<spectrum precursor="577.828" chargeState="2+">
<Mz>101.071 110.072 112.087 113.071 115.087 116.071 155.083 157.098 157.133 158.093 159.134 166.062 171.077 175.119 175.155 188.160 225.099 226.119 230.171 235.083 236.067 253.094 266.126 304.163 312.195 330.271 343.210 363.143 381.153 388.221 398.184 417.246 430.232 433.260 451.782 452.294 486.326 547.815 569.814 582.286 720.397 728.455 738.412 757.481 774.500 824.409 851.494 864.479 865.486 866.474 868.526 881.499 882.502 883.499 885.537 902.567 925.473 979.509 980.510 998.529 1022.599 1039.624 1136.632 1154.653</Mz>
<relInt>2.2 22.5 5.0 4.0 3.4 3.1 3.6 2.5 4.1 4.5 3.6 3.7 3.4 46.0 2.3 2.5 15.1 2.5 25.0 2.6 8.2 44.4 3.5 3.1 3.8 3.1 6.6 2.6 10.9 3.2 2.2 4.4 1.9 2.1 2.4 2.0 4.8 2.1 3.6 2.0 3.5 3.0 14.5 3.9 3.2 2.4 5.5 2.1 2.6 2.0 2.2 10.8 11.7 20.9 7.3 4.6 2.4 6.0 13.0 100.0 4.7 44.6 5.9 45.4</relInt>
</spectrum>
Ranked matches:
- DHQK(tmt)LER [very strong, 99%]
Matched intensity: 56% | Bond coverage: 6 of 6 | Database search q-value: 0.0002 | Measured neutral mass: 1153.641 Da | Residues the ladder does not order: none
Annotation:
y1+: 175.12
precursor+: 1154.65
y6+: 1039.62
b2+: 253.09
intact tag: 230.17
immonium H: 110.07
a2+: 225.10
b4+: 738.41
b3+: 381.15
y5-NH3+: 885.54
b5+: 851.49
immonium R-NH3: 112.09
int(QK(tmt)): 486.33
y6-NH3+: 1022.60
y5+: 902.57
y1-NH3+: 158.09
y3+: 417.25
y4-NH3+: 757.48
b4-H2O+: 720.40
int(HQ): 266.13
y4+: 774.50
y2+: 304.16
int(QK(tmt)LE): 728.46
b3-H2O+: 363.14
b2-H2O+: 235.08
y5++: 451.78
immonium Q: 101.07

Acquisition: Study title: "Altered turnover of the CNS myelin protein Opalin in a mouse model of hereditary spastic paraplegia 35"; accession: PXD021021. Sample origin: Mus musculus. Sample conditions: material: brain myelin; mixed conditions: wild type and FA2H knockout at 6, 13 and 17 months. Proteolysis: trypsin. Recorded on LTQ Orbitrap Velos. The software merged each recognised isotope cluster into one peak at charge 1.